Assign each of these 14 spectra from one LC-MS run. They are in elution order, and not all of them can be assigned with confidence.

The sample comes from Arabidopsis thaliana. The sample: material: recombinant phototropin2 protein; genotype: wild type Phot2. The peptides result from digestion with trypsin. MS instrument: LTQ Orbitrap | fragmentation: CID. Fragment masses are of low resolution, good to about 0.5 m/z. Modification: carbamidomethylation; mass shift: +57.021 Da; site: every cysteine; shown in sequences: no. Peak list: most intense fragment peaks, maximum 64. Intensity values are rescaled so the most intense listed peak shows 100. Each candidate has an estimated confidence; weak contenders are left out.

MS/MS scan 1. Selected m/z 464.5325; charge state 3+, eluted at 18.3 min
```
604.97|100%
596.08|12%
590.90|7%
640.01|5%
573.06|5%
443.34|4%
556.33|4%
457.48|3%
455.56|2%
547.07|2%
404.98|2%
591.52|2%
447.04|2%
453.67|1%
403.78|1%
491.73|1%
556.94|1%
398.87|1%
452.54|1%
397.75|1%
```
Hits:
  LS(+79.97)ERTEM(+15.99)QSSK [tentative]
  LSERTEM(+15.99)QSS(+79.97)K [speculative]
  LSERTEM(+15.99)QS(+79.97)SK [speculative]
The site of the modification is ambiguous.
Marked peaks (top candidate): 556.33 [y_9^2+], 590.90 [y_10-98^2+], 596.08 [y_5], 640.01 [y_10^2+]

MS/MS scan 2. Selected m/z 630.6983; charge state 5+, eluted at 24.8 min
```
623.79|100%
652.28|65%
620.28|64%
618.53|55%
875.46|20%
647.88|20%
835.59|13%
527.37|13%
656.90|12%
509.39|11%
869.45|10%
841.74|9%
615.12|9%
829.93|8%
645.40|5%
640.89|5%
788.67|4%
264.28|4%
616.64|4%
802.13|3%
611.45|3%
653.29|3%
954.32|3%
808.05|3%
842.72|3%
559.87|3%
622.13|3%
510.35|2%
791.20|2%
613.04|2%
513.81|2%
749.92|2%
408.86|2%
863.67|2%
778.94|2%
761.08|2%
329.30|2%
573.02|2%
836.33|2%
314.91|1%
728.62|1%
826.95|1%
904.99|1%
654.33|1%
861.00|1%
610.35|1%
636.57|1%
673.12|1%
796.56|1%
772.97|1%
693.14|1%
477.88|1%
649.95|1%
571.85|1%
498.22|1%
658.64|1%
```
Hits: unidentified

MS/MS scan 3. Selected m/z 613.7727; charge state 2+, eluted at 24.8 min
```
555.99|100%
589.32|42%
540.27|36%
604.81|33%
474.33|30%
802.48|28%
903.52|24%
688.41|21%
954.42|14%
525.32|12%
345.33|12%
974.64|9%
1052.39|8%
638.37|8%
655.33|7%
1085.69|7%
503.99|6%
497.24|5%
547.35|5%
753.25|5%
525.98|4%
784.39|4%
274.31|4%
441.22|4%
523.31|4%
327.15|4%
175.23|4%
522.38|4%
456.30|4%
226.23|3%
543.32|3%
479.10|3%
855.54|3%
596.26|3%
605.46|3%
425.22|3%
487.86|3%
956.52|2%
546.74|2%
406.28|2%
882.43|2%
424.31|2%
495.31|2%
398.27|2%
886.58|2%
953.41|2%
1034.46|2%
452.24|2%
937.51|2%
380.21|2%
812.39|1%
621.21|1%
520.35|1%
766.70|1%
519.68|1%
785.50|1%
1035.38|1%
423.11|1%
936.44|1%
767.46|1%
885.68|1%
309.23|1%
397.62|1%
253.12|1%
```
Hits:
  AT(+79.97)ATNVDEAVR [good]
Marked peaks: 175.23 [y_1], 226.23 [b_3-98], 274.31 [y_2], 327.15 [b_4-98], 345.33 [y_3], 425.22 [b_4], 441.22 [b_5-98], 456.30 [y_4-18], 474.33 [y_4], 487.86 [y_9^2+], 540.27 [b_6-98], 589.32 [y_5], 604.81 [precursor-18^2+], 638.37 [b_6], 655.33 [b_7-98], 688.41 [y_6], 753.25 [b_7], 784.39 [b_8-98], 802.48 [y_7], 855.54 [b_9-98], 882.43 [b_8], 903.52 [y_8], 953.41 [b_9], 954.42 [b_10-98], 956.52 [y_9-18], 974.64 [y_9], 1052.39 [b_10]

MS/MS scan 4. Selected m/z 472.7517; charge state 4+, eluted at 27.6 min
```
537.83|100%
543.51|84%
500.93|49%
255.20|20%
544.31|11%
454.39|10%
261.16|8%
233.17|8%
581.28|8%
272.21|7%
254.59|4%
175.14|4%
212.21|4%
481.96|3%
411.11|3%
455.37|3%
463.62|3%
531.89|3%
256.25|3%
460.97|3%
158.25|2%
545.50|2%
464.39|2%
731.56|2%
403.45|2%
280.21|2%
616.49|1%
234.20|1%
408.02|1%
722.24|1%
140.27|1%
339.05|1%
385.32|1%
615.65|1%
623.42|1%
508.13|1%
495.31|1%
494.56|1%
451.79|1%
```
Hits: unidentified

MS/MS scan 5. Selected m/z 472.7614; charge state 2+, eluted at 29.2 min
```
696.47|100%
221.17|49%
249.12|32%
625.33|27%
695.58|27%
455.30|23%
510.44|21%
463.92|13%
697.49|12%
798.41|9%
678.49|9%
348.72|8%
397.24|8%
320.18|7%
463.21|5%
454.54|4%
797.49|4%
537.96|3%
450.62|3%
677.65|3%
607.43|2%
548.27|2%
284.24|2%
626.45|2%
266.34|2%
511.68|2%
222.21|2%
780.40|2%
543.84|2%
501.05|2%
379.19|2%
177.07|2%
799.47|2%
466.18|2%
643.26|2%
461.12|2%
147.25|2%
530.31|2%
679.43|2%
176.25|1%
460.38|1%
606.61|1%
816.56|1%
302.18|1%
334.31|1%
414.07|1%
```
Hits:
  TFAN(+0.98)ILHK [firm]
Marked peaks: 221.17 [a_2], 249.12 [b_2], 284.24 [y_2], 320.18 [b_3], 348.72 [y_6^2+], 397.24 [y_3], 463.92 [precursor-18^2+], 510.44 [y_4], 530.31 [b_5-18], 548.27 [b_5], 607.43 [y_5-18], 625.33 [y_5], 626.45 [y_5 isotope], 696.47 [y_6], 697.49 [y_6 isotope], 780.40 [b_7-18], 798.41 [b_7], 799.47 [b_7 isotope]

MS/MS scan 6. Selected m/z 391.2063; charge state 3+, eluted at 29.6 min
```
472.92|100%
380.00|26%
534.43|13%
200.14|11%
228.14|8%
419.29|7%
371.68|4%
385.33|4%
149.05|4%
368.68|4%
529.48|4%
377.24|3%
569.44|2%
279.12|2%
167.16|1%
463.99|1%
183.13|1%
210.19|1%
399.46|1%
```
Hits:
  NIFHLQPM(+15.99)R [tentative]
  NLFHLQPM(+15.99)R [tentative]
  NIFHLQP(+15.99)MR [speculative]
Marked peaks (top candidate): 200.14 [a_2], 228.14 [b_2], 377.24 [b_6^2+], 385.33 [precursor-18^3+], 419.29 [y_3], 472.92 [y_7^2+], 529.48 [y_8^2+]

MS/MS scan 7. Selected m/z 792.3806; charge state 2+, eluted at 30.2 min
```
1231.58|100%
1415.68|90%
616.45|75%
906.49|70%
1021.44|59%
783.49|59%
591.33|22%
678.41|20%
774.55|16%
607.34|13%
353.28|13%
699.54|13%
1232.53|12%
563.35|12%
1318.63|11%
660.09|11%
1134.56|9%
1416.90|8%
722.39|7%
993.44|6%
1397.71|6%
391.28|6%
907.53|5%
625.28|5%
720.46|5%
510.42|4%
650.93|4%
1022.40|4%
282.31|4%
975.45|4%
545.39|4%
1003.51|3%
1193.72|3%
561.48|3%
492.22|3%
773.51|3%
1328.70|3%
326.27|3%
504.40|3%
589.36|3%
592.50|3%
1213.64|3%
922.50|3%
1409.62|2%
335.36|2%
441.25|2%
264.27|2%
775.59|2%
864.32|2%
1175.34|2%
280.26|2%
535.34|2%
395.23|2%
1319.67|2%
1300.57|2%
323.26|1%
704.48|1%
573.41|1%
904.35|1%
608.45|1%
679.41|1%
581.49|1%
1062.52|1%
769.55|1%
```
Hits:
  APPSPLN(+0.98)DAESLSER [firm]
Marked peaks: 353.28 [b_4], 391.28 [y_3], 504.40 [y_4], 545.39 [b_6-18], 563.35 [b_6], 591.33 [y_5], 592.50 [y_5 isotope], 607.34 [y_11-18^2+], 616.45 [y_11^2+], 650.93 [y_12-18^2+], 660.09 [y_12^2+], 678.41 [b_7], 679.41 [b_7 isotope], 699.54 [y_13-18^2+], 720.46 [y_6], 773.51 [y_7-18], 783.49 [precursor-18^2+], 864.32 [b_9], 906.49 [y_8], 907.53 [y_8 isotope], 975.45 [b_10-18], 993.44 [b_10], 1003.51 [y_9-18], 1021.44 [y_9], 1022.40 [y_9 isotope], 1062.52 [b_11-18], 1134.56 [y_10], 1193.72 [b_12], 1213.64 [y_11-18], 1231.58 [y_11], 1232.53 [y_11 isotope], 1318.63 [y_12], 1319.67 [y_12 isotope], 1397.71 [y_13-18], 1409.62 [b_14], 1415.68 [y_13]

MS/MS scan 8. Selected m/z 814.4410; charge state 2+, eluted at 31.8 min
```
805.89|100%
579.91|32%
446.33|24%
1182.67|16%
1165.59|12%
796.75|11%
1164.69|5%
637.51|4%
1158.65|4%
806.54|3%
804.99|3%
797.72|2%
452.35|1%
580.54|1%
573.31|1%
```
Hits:
  QLIN(+0.98)TLLNRDPSSR [fair]
Marked peaks: 446.33 [y_4], 452.35 [b_4-18], 579.91 [y_10^2+], 637.51 [y_11^2+], 805.89 [precursor-18^2+], 1158.65 [y_10], 1164.69 [b_10-18], 1165.59 [b_10-17], 1182.67 [b_10]

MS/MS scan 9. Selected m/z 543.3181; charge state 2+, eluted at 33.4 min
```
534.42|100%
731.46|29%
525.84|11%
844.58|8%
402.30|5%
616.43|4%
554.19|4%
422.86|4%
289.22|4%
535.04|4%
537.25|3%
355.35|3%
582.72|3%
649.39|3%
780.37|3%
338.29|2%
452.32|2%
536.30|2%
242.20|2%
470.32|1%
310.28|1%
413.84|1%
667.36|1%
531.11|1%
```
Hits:
  QLIN(+0.98)TLLNR [firm]
Marked peaks: 242.20 [b_2], 289.22 [y_2], 338.29 [b_3-17], 355.35 [b_3], 402.30 [y_3], 422.86 [y_7^2+], 452.32 [b_4-18], 470.32 [b_4], 534.42 [precursor-18^2+], 554.19 [b_5-17], 616.43 [y_5], 731.46 [y_6], 780.37 [b_7-17], 844.58 [y_7]

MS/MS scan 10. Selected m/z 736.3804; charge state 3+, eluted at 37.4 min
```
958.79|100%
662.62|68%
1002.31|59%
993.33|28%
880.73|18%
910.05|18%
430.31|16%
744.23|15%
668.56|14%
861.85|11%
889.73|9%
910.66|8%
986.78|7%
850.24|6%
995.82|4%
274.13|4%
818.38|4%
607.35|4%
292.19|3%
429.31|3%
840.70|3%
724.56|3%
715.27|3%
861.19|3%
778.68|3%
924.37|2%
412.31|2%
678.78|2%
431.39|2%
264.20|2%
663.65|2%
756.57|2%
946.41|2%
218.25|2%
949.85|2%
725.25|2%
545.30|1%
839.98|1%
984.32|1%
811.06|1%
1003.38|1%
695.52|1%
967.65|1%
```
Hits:
  GM(+15.99)SPPPLDAPLSIIEKDPN(+0.98)AK [good]
Marked peaks: 274.13 [b_3-18], 292.19 [b_3], 430.31 [y_4], 431.39 [y_4 isotope], 607.35 [y_17^3+], 668.56 [y_19^3+], 861.85 [y_16^2+], 880.73 [b_17-18^2+], 889.73 [b_17^2+], 910.05 [y_17^2+], 958.79 [y_18^2+], 993.33 [y_19-18^2+], 995.82 [b_19^2+], 1002.31 [y_19^2+]

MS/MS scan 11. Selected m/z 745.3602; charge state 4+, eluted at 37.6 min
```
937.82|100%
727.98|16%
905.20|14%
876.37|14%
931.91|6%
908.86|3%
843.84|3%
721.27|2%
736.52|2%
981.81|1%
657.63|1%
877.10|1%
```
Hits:
  APPS(+79.97)PLNDAESLSERRSLEIFNPSSGK [speculative]
  APPSPLNDAESLSERRS(+79.97)LEIFNPSSGK [speculative]
  APPSPLNDAES(+79.97)LSERRSLEIFNPSSGK [speculative]
  APPSPLNDAESLS(+79.97)ERRSLEIFNPSSGK [speculative]
The site of the modification is ambiguous.
Marked peaks (top candidate): 905.20 [y_24^3+ or y_25-98^3+], 937.82 [y_25^3+]

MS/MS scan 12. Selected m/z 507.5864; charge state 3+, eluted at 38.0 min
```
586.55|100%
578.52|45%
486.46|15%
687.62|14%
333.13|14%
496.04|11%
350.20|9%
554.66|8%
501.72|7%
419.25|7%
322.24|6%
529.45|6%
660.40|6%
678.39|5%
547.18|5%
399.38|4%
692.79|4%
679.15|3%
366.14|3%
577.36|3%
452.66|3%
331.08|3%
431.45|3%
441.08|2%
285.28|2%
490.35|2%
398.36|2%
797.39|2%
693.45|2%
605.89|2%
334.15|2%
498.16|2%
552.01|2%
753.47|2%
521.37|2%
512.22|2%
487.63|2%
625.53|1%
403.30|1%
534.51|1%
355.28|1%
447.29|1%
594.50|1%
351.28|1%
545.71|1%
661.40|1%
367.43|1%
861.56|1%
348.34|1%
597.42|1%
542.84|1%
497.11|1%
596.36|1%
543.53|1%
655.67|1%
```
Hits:
  FW(+15.99)NIFHLQPM(+15.99)R [speculative]
  FW(+15.99)NLFHLQPM(+15.99)R [speculative]
Leucine and isoleucine cannot be told apart here.
Marked peaks (top candidate): 333.13 [b_2-17], 350.20 [b_2], 351.28 [b_2 isotope], 399.38 [y_6^2+], 419.25 [y_3], 431.45 [b_6^2+], 529.45 [y_8^2+], 547.18 [y_4], 577.36 [b_4], 586.55 [y_9^2+], 660.40 [y_5], 661.40 [y_5 isotope], 687.62 [y_10^2+]

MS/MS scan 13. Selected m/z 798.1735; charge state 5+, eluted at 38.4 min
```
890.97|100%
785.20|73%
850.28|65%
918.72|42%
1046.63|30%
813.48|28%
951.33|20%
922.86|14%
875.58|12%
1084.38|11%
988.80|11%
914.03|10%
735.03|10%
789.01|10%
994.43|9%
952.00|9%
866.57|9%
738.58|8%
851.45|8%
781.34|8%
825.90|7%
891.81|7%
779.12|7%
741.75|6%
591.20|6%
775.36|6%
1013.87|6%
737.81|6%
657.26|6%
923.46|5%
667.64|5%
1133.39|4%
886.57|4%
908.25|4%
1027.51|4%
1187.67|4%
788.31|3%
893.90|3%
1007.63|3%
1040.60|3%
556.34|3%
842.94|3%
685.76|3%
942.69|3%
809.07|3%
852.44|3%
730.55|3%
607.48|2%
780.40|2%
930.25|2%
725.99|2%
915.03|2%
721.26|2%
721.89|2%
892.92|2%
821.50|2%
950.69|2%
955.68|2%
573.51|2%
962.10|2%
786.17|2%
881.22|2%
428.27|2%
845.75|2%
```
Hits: not identified

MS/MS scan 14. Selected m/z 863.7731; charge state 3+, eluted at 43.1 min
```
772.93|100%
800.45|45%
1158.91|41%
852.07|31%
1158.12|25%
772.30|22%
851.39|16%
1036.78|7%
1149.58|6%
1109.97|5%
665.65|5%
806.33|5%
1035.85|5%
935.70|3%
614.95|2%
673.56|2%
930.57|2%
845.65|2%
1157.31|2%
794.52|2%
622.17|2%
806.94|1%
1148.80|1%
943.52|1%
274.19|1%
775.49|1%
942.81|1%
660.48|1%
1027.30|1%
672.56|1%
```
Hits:
  DGTPFW(+15.99)NLLTVTPIKDDQGNTIK [speculative]
  DGTPFWNLLTVTP(+15.99)IKDDQGNTIK [speculative]
The site of the modification is ambiguous.
Marked peaks (top candidate): 614.95 [y_11^2+], 665.65 [y_12^2+], 772.93 [y_20^3+], 806.33 [a_7], 930.57 [b_8-17], 935.70 [y_17^2+], 1036.78 [y_18^2+], 1109.97 [y_19^2+], 1149.58 [y_20-18^2+], 1158.91 [y_20^2+]